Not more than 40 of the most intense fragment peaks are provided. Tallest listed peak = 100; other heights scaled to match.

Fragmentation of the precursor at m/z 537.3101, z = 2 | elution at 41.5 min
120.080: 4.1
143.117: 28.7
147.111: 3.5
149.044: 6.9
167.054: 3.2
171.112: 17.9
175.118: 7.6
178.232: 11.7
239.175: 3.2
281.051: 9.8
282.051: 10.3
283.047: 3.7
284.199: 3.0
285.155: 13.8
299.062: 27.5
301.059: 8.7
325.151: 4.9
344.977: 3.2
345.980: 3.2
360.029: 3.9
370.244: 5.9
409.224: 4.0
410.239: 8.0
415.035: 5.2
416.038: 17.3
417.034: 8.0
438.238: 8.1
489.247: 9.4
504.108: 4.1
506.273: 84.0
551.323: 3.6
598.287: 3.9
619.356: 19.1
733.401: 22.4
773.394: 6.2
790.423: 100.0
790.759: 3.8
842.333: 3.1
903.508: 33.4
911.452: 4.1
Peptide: GLLGNLPAYR
Conf.: 99%
PTMs: none | Precursor mass error: +2.5 ppm | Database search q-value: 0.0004 | Neutral mass: 1072.606 Da | Order not fixed by the main ion series: G1-L2, A8-Y9
Marked peaks: y(1) 175.118, y(3) 409.224, y(4) 506.273, y(5) 619.356, y(6) 733.401, y(7) 790.423, y(8) 903.508, b(2) 171.112, b(3) 284.199, y(4)-17 489.247, y(7)-17 773.394, b(5)-17 438.238, b(6)-17 551.323, a(2) 143.117, internal-LGN 285.155

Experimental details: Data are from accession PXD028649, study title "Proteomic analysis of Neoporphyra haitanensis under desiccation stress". The material is from Pyropia haitanensis. The sample: material: thalli; treatment: desiccation to 5% relative water content. Digestion enzyme: trypsin. For these measurements the instrument was Orbitrap Fusion Lumos and fragmentation was done by HCD.